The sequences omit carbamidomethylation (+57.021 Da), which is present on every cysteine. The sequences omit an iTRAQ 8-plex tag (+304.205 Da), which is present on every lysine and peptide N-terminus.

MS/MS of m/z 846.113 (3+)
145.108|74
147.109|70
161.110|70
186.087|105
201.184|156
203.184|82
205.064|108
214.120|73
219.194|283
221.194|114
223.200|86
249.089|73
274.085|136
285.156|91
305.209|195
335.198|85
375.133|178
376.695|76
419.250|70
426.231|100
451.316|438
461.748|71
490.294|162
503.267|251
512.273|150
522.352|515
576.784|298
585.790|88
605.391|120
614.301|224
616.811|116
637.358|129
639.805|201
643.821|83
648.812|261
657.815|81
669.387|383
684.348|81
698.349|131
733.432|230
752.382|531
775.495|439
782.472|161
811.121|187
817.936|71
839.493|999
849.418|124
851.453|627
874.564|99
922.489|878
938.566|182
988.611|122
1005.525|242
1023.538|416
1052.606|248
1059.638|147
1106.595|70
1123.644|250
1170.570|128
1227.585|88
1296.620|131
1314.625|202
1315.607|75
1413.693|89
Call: GQFDVATM[+15.9949]GSVANVGLM[+15.9949]AK
Assignment confidence: 0.99
Monoisotopic mass: 2535.3287 Da | Matched intensity: 66% | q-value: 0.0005 | Protein: Isocitrate dehydrogenase (NADP(+)) (PHATRDRAFT_45017, B7FVA8) | Species: Phaeodactylum tricornutum
Ion assignments: y1 +K at 451.316, y2 +A at 522.352, y3 +M[+15.9949] at 669.387, y3 2+ at 335.198, y4 +L at 782.472, y5 +G at 839.493, y6 +V at 938.566, y7 +N at 1052.606, y8 +A at 1123.644, b2 +GQ at 490.294, b3 +F at 637.358, b4 +D at 752.382, b5 +V at 851.453, b6 +A at 922.489, b7 +T at 1023.538, b8 +M[+15.9949] at 1170.570, b9 +G at 1227.585, b10 +S at 1314.625, b11 +V at 1413.693, y3-CH4SO at 605.391, y5-CH4SO at 775.495, y6-CH4SO at 874.564, y7-CH4SO at 988.611, y8-CH4SO at 1059.638, b7-H2O at 1005.525, b10-H2O at 1296.620, int(AN) at 186.087, int(M[+15.9949]G) at 205.064, int(NV) at 214.120, int(TM[+15.9949]) at 249.089, int(VAN) at 285.156, whole tag at 305.209

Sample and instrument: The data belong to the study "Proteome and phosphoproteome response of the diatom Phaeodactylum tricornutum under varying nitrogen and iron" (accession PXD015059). Sampled organism(s): Phaeodactylum tricornutum. Recorded for this sample: material: cells. Enzyme: trypsin. Instrument used: LTQ Orbitrap Velos.